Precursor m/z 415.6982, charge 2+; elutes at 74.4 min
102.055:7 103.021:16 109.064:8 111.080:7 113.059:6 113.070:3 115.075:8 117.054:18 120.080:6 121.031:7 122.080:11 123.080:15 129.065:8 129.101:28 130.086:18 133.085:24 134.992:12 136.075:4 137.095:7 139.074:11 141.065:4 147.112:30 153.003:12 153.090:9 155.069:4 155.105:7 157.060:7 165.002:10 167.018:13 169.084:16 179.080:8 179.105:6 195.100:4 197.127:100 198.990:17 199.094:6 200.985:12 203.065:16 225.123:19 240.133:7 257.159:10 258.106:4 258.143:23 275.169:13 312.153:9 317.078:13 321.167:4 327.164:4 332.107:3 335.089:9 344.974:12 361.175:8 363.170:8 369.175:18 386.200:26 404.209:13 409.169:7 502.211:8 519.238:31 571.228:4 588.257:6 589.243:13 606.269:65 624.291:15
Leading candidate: (pyro)-QLSDEQK
Assignment confidence: 0.99
Modifications: cyclisation to pyroglutamate on the N-terminus
Calculated mass: 829.3818 Da
Mass error: +0.1 ppm
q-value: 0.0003
Observed mass: 829.382 Da
Order not fixed by the main ion series: Q1-L2
Peak labels: 102.055 -> E immonium, 129.101 -> y1-H2O, 130.086 -> y1-NH3, 147.112 -> y1, 197.127 -> a2, 203.065 -> SD internal, 225.123 -> b2, 257.159 -> y2-H2O, 258.106 -> EQ internal, 258.143 -> y2-NH3, 275.169 -> y2, 312.153 -> b3, 332.107 -> SDE internal, 386.200 -> y3-H2O, 404.209 -> y3, 409.169 -> b4-H2O, 502.211 -> y4-NH3, 519.238 -> y4, 588.257 -> y5-H2O, 589.243 -> y5-NH3, 606.269 -> y5

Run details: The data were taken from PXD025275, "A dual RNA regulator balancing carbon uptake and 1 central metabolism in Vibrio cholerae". The material is from Vibrio cholerae O1 biovar El Tor str. N16961. Anti-FLAG co-immunoprecipitation from mid-log LB cultures; SP3 cleanup, reduction, alkylation, trypsin digestion; nanoLC on Acclaim PepMap C18 (50 cm) coupled to Q Exactive Plus; Proteome Discoverer SequestHT search. Experimental condition: material: cell lysate immunoprecipitate; genotype: wild type with empty vector control; treatment: anti-FLAG pull-down; medium: LB; time: mid-log phase. The peptides come from proteins digested with trypsin. MS/MS on Q Exactive Plus, fragmentation by HCD.